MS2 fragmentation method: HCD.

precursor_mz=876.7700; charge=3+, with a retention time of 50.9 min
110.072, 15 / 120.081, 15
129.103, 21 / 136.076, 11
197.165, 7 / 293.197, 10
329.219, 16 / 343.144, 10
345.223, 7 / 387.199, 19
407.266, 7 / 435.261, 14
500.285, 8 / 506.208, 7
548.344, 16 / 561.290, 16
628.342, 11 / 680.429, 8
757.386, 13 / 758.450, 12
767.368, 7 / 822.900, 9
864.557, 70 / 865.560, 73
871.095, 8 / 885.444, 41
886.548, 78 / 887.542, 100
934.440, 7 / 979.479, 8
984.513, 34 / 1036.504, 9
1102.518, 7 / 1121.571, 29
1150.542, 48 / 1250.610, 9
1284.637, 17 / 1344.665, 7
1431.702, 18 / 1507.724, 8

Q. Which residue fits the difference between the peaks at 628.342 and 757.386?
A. The gap equals 129.044 and corresponds to glutamate (E), which has a residue mass of 129.043.

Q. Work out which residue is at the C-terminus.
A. Aspartate, i.e. D.

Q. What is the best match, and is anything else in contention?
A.
1. KSLPMNYYTVFYHVQEQLPRD (prob. 99%)

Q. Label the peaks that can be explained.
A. {"immonium H": 110.072, "immonium F": 120.081, "immonium Y": 136.076, "b3+": 329.219, "int. PMN": 343.144, "y3+": 387.199, "y4+": 500.285, "int. PMNY": 506.208, "y9++": 561.290, "y5+": 628.342, "y6+": 757.386, "y18+++": 767.368, "b13++": 822.900, "prec-NH3+++": 871.095, "y7+": 885.444, "y15++": 979.479, "y8+": 984.513, "y16++": 1036.504, "y9+": 1121.571, "y18++": 1150.542, "y20++": 1250.610, "y10+": 1284.637, "b11+": 1344.665, "y11+": 1431.702, "b12+": 1507.724}